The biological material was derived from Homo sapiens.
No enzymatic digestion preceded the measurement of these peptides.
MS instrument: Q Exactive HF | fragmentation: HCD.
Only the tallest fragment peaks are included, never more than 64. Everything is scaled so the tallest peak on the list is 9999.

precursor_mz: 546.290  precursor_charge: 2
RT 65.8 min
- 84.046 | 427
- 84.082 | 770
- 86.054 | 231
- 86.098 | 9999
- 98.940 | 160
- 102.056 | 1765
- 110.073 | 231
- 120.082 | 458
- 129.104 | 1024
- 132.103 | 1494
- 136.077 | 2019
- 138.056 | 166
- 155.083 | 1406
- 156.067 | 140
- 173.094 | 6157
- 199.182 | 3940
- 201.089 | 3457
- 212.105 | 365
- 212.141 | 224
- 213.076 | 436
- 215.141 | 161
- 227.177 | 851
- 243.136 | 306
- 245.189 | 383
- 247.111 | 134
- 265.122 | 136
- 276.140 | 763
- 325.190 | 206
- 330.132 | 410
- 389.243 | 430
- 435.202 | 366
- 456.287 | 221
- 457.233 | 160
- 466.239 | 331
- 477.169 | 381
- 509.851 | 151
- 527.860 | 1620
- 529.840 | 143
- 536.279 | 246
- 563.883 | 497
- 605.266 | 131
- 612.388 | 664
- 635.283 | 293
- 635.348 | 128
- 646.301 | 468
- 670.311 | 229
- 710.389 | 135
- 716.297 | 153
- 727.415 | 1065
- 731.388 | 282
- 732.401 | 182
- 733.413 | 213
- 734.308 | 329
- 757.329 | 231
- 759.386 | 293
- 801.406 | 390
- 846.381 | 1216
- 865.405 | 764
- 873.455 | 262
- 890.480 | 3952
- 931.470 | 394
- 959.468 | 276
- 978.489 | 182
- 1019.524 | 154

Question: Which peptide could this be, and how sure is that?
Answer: IIDDVM(ox)KEL [99%]

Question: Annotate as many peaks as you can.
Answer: y1 (132.10) | y3 (389.24) | y4 (536.28) | y5 (635.35) | y7 (865.41) | y8 (978.49) | b2 (227.18) | b4 (457.23) | y2-18 (243.14) | y7-64 (801.41) | a2 (199.18) | int. DDV (330.13) | int. DDVM(ox) (477.17) | imm E-18 (84.05) | imm K-17 (84.08) | imm L/I (86.10) | imm E (102.06)

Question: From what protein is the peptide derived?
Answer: Centrosomal protein of 76 kDa (CEP76, Q8TAP6), residues 61 to 69.

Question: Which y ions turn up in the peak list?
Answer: y1, y3, y4, y5, y7 and y8.

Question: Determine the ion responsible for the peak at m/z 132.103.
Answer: m/z 132.103 represents y1, namely the last residue (L), charge 1+.

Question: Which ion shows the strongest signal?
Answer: Peak at m/z 86.098, assigned imm L/I: the immonium ion of leucine or isoleucine.